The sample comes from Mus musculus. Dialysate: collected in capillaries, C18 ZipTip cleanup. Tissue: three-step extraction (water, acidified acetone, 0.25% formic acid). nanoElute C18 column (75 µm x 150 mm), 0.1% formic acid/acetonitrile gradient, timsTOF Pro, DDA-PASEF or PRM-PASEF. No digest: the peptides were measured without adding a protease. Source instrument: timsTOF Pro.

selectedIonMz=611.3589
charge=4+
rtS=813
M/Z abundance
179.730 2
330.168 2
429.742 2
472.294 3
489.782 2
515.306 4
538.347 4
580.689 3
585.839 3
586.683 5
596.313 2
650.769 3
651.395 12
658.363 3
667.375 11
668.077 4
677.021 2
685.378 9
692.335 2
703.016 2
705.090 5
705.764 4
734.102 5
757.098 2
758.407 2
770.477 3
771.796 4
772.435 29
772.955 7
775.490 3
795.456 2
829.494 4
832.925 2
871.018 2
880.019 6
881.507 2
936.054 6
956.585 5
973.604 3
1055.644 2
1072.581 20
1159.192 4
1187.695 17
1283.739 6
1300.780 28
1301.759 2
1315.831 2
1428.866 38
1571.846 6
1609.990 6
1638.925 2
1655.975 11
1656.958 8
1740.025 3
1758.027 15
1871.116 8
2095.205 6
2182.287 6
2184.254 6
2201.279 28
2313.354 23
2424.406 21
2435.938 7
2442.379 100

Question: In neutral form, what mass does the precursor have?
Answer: A neutral mass of 2441.406 Da follows from (m/z − 1.00728) × 4.

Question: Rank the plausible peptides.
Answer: {"[Acetyl]-SLSNKLTLDKLDVKGKRVVMR": "near certain"}

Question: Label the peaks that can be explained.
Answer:
- 330.168: b3
- 515.306: y13(3+)
- 585.839: y10-NH3(2+)
- 586.683: y15(3+)
- 667.375: b6-H2O
- 685.378: b6
- 705.090: y18(3+)
- 734.102: y19(3+)
- 771.796: y20(3+)
- 871.018: y15-NH3(2+)
- 881.507: b8-H2O
- 936.054: y16(2+)
- 956.585: y8-NH3
- 973.604: y8
- 1055.644: y9-NH3
- 1187.695: y10
- 1283.739: y11-NH3
- 1300.780: y11
- 1428.866: y12
- 1740.025: y15-H2O
- 1758.027: y15
- 1871.116: y16
- 2182.287: y19-H2O
- 2313.354: y20

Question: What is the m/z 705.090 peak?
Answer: For m/z 705.090, the assignment is y18(3+): the last 18 residues (NKLTLDKLDVKGKRVVMR), charge 3+.

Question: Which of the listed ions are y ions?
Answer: y8, y10, y11, y12, y13, y15, y16, y18, y19 and y20.